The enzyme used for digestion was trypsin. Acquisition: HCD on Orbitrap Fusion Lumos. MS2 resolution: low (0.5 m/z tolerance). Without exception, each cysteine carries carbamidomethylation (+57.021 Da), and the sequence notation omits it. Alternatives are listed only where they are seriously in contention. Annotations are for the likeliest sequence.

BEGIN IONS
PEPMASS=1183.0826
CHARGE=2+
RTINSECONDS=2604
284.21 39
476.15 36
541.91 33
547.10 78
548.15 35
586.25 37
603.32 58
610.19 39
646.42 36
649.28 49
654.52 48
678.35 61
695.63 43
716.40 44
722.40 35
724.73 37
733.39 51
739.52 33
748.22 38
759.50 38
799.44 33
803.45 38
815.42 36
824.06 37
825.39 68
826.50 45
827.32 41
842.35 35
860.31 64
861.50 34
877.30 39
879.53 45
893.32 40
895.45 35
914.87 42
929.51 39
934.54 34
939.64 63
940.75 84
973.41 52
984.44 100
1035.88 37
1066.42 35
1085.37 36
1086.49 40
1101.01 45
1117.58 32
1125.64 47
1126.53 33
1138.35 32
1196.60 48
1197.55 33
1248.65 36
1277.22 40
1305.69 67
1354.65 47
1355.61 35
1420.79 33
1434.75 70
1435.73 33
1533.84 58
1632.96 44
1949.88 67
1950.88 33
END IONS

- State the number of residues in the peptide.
  Number of residues: 21.

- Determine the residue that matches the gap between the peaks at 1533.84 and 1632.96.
  Observed difference: 99.12. Matching residue: valine (V). Residue mass: 99.07.

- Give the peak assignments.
  476.15 [y4], 646.42 [y6], 984.44 [y9], 1248.65 [y11], 1305.69 [y12], 1434.75 [y13], 1533.84 [y14], 1632.96 [y15], 733.39 [b6], 1117.58 [b10], 815.42 [b7-NH3], 1435.73 [y13 isotope]

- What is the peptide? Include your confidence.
  NDNFLEVVEGYTPLQAVEEAK, probability 0.98

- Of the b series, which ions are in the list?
  b6 and b10.

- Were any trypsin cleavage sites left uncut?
  Missed sites: 0.

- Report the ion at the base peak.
  m/z 984.44, ion y9, the last 9 residues (PLQAVEEAK), charge 1+.

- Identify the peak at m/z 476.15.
  m/z 476.15 represents y4, namely the last 4 residues (EEAK), charge 1+.